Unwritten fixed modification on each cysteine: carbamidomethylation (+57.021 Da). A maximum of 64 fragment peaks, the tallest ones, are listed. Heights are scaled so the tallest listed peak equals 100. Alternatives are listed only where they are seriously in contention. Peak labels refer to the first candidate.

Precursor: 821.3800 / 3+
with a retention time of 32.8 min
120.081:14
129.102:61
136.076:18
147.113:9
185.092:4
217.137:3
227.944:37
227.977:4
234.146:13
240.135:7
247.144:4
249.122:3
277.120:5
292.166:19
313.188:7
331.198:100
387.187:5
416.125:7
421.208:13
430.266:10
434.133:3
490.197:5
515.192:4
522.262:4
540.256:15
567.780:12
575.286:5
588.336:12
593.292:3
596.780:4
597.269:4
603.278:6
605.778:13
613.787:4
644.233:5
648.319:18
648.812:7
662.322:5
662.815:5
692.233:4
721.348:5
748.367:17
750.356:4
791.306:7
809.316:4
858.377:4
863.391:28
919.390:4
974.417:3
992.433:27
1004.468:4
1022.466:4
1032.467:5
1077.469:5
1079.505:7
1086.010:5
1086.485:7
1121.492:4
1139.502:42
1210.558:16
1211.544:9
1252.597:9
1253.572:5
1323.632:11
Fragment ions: y1 +K at 147.113, y2 +S at 234.146, y3 +P at 331.198, y4 +V at 430.266, y6 +GT at 588.336, y7 +C at 748.367, y8 +D at 863.391, y9 +E at 992.433, y10 +F at 1139.502, y11 +I at 1252.597, b2 +YK at 292.166, b3 +E at 421.208, b4 +T at 522.262, b5 +A at 593.292, b6 +Q at 721.348, b9 +KDD at 1079.505, b9++ at 540.256, b10 +M at 1210.558, b10++ at 605.778, b11 +I at 1323.632, b11++ at 662.322, y1-H2O at 129.102, y3-H2O at 313.188, y9-H2O at 974.417, y10-H2O at 1121.492, y19-NH3++ at 1077.469, b5-H2O at 575.286, b10-H2O++ at 596.780, b10-NH3++ at 597.269, int. PS at 185.092, int. FE-CO at 249.122, int. FE at 277.120, int. DCGT at 434.133, int. KDDM at 490.197, imm. F at 120.081, imm. Y at 136.076
First choice: YKETAQKDDMIFEDCGTVPSK (confidence 99%)
Modifications: only the fixed ones
Elemental formula: C105H164N26O38S2
Theoretical neutral mass: 2461.1141 Da
Mass error: +1.6 ppm
Backbone bonds with an ion: 16 of 20
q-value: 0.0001
Species: Heterocephalus glaber
Measured neutral mass: 2461.118 Da

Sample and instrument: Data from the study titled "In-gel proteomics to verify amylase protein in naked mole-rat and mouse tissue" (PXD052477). Organisms in this study: Mus musculus and Heterocephalus glaber. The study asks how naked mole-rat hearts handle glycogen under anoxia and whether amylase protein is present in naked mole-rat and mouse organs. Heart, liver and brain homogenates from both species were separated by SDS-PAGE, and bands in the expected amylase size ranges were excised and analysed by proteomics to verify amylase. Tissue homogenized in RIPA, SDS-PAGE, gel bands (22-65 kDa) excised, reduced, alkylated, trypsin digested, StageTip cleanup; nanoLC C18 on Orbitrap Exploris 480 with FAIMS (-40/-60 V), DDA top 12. The sample: extract: in-gel tryptic digest. The digest was prepared with trypsin. Instrument = Orbitrap Exploris 480; fragmentation = HCD.